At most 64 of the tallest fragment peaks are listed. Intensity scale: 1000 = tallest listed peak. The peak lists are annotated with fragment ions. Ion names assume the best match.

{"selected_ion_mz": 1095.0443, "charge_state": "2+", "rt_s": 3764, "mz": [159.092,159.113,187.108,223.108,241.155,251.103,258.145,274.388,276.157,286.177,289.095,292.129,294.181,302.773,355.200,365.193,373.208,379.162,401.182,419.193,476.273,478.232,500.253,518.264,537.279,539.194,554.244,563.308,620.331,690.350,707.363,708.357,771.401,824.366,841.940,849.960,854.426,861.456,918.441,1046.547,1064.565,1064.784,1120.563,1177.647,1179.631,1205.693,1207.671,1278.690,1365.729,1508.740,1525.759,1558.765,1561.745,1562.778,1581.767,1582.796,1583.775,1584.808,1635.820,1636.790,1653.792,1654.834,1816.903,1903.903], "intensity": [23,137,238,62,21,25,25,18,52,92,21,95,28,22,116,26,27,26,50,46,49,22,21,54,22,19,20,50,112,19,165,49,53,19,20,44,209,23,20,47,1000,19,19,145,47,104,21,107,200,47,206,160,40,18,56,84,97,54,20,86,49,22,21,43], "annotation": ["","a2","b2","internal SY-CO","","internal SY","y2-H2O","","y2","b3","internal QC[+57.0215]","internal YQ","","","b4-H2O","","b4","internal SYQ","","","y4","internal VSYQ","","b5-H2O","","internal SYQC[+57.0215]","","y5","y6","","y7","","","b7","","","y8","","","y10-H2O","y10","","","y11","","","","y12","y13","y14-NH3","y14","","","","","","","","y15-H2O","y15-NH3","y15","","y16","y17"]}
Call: SVVSYQC[+57.0215]STLPIFSGSTVEK
Conf.: 99%
Mods: carbamidomethylation on C7
Chemical formula: C96H153N23O33S
Mass error: +0.8 ppm
Intensity explained: 74%
Bonds covered: 15 of 19
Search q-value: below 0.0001
From protein: ATP synthase subunit gamma, mitochondrial (ATPsyngamma, O01666)
Position in protein: 191-210
Organism: Drosophila melanogaster

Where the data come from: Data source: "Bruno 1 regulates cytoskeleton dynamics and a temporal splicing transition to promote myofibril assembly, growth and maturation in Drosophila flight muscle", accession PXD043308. Sample organism: Drosophila melanogaster. Sample conditions: material: flight muscle. The digest was prepared with trypsin. Run on Q Exactive HF, fragmented with HCD.